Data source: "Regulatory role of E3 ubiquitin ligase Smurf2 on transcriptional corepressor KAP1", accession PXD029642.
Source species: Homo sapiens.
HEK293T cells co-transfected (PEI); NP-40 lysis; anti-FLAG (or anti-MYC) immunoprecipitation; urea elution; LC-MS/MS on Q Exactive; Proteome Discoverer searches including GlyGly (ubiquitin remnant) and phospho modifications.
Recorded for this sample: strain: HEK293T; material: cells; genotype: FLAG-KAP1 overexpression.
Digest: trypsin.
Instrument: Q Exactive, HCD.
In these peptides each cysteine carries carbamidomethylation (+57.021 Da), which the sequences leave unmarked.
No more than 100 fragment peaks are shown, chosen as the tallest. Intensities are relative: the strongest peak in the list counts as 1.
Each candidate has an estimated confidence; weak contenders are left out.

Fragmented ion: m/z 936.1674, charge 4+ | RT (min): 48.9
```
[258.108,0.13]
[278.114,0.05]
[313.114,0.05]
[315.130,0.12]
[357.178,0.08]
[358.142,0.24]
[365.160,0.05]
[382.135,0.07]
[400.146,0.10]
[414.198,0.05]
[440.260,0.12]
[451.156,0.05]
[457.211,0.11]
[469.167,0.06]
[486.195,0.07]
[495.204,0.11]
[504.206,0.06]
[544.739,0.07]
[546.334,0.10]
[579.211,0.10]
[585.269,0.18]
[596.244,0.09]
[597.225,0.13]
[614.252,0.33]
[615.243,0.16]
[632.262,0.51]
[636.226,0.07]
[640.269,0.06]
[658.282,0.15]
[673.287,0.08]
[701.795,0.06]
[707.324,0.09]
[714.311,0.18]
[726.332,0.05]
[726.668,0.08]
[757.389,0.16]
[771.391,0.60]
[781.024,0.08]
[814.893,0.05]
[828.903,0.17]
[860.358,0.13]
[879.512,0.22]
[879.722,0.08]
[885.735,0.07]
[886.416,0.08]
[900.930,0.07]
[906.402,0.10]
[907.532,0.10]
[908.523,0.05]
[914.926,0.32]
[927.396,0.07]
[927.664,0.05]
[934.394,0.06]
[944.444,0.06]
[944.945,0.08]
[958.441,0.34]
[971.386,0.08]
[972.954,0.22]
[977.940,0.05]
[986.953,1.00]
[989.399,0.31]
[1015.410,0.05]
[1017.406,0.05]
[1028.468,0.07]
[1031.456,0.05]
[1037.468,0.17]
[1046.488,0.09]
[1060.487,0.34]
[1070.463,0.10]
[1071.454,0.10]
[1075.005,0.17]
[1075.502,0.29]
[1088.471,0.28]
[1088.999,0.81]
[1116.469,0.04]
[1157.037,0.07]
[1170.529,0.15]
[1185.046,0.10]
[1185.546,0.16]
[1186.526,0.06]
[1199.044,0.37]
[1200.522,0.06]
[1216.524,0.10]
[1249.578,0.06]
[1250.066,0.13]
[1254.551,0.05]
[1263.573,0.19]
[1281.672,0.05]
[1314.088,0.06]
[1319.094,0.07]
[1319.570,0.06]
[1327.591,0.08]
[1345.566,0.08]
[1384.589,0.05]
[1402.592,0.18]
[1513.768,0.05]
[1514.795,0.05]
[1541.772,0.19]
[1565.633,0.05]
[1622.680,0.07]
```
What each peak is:
- int. QE, 258.108
- int. GYG, 278.114
- b4-NH3, 313.114
- int. QEG, 315.130
- int. EVQ, 357.178
- int. PME, 358.142
- b5-NH3, 400.146
- int. VQEG, 414.198
- y8^2, 440.260
- int. PMEV, 457.211
- b6-H2O, 486.195
- b6, 504.206
- y5, 546.334
- int. PMEVQ, 585.269
- b7-H2O, 614.252
- b7-NH3, 615.243
- b7, 632.262
- y20^3, 707.324
- int. PMEVQE, 714.311
- y21^3, 726.332
- y21^3 M+1, 726.668
- y14^2, 771.391
- y15^2, 828.903
- b9, 860.358
- y8, 879.512
- y16^2, 886.416
- y17^2, 914.926
- y18^2, 958.441
- b10-H2O, 971.386
- y19-H2O^2, 977.940
- y19^2, 986.953
- b10, 989.399
- y29^3, 1037.468
- y20^2, 1060.487
- b11-H2O, 1070.463
- b11, 1088.471
- y21^2, 1088.999
- y22^2, 1170.529
- y23^2, 1199.044
- b12, 1216.524
- y24-H2O^2, 1254.551
- y24^2, 1263.573
- y25^2, 1327.591
- b13, 1345.566
- b14-H2O, 1384.589
- b14, 1402.592
- y14, 1541.772
- b16, 1622.680
Best hit: QGSGSSQPMEVQEGYGFGSGDDPYSS(fo)AEPHVSGVKR (tentative); alternatively QGSGSSQPMEVQEGYGFGSGDDPYS(fo)SAEPHVSGVKR (tentative)
Localization is not certain.
Taxon: Homo sapiens
Precursor neutral mass: 3740.640 Da